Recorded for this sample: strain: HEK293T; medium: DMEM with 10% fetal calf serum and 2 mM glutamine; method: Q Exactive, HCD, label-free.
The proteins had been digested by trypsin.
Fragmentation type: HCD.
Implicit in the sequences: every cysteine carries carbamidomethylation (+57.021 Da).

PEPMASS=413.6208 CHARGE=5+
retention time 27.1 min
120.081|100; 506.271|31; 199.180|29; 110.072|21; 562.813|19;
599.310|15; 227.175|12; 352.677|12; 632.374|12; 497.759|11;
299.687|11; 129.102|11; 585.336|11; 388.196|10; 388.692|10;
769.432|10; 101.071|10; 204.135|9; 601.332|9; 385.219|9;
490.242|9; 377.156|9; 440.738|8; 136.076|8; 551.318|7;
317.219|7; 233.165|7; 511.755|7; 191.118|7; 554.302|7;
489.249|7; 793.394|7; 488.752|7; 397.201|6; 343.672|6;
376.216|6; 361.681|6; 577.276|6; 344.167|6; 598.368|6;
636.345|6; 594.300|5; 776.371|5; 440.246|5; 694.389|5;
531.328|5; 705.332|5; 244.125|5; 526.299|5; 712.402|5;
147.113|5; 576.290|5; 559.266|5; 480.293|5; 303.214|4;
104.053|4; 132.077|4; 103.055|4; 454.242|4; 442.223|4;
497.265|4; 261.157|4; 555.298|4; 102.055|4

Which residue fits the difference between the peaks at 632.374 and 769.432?
The spacing of 137.058 matches histidine (H), whose residue mass is 137.059.

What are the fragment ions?
147.113 y1 | 303.214 y2 | 531.328 y4 | 632.374 y5 | 769.432 y6 | 385.219 y6++ | 506.271 y8++ | 562.813 y9++ | 636.345 y10++ | 594.300 b5 | 361.681 b6++ | 793.394 b7 | 397.201 b7++ | 129.102 y1-H2O | 376.216 y6-H2O++ | 440.246 y7-H2O++ | 440.738 y7-NH3++ | 497.265 y8-H2O++ | 497.759 y8-NH3++ | 554.302 y9-NH3++ | 377.156 b3-NH3 | 490.242 b4-NH3 | 576.290 b5-H2O | 577.276 b5-NH3 | 705.332 b6-NH3 | 352.677 b6-H2O++ | 776.371 b7-NH3 | 388.196 b7-H2O++ | 388.692 b7-NH3++ | 101.071 a1 | 102.055 immonium E | 110.072 immonium H | 120.081 immonium F

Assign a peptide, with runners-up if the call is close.
1) QQHLSQAFINQHTVERK - secure, 99%

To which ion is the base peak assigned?
The peak at m/z 120.081 belongs to immonium F, i.e. the immonium ion of phenylalanine.

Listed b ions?
b5, b6 and b7.